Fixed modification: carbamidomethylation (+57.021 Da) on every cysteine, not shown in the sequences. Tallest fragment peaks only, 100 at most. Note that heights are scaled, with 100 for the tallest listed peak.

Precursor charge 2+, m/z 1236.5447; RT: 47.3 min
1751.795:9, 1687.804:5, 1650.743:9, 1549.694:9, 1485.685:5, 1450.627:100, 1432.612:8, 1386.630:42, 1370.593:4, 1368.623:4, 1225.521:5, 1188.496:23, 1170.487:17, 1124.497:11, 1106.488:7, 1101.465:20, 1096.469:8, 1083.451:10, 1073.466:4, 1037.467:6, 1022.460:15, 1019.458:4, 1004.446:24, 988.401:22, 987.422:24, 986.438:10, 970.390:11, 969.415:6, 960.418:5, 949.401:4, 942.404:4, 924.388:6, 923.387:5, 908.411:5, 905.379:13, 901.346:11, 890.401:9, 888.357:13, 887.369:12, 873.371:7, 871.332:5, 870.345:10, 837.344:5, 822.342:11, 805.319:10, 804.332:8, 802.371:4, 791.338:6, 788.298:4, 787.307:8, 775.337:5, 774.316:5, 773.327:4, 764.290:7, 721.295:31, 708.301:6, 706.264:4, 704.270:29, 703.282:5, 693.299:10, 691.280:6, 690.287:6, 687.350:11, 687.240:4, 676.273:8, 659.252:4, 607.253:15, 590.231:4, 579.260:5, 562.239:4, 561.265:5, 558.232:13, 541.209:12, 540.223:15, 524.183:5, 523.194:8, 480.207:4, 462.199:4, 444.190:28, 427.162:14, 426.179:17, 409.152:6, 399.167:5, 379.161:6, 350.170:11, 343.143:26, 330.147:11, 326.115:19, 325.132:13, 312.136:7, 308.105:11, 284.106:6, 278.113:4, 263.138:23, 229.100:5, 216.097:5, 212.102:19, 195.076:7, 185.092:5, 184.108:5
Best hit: NPMTNYTTVPQEFM[Oxidation]DHSISPF - high
Mods: oxidation on M14
Molecular formula: C109H158N26O36S2
Precursor mass error: -1.0 ppm
Bonds covered: 15 of 20
Protein's organism: Homo sapiens
Measured neutral mass: 2471.075 Da
Order taken from the database: N1-P2, P10-Q11, H16-I18, P20-F21
Peak identities:
- 1450.627: y(12)
- 1386.630: y(12)-CH4SO
- 721.295: b(6)
- 704.270: b(6)-NH3
- 444.190: b(4)
- 343.143: b(3)
- 1004.446: b(9)-H2O
- 263.138: y(2)
- 212.102: b(2)
- 326.115: b(3)-NH3
- 426.179: b(4)-H2O
- 540.223: b(5)-H2O
- 1022.460: b(9)
- 607.253: internal PMTNY
- 427.162: b(4)-NH3
- 325.132: b(3)-H2O
- 558.232: b(5)
- 905.379: b(8)-H2O
- 541.209: b(5)-NH3
- 687.350: y(6)
- 350.170: y(3)
- 330.147: internal PMT
- 822.342: b(7)
- 693.299: a(6)
- 805.319: b(7)-NH3
- 1751.795: y(15)
- 1549.694: y(13)
- 1650.743: y(14)
- 804.332: b(7)-H2O
- 1096.469: y(9)
- 1432.612: y(12)-H2O
- 195.076: b(2)-NH3
- 764.290: internal PQEFM[Oxidation]D
- 312.136: internal PMT-H2O
- 708.301: internal PMTNYT
- 379.161: internal TNY
- 216.097: internal TN
- 184.108: a(2)
- 229.100: internal PM
- 185.092: internal SP
- 1225.521: y(10)
- 703.282: b(6)-H2O
- 923.387: b(8)
- 278.113: internal NY
- 802.371: y(7)
- 480.207: internal TNYT
- 949.401: y(8)

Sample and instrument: Sample source (organism): Homo sapiens. Fragmentation mode: HCD.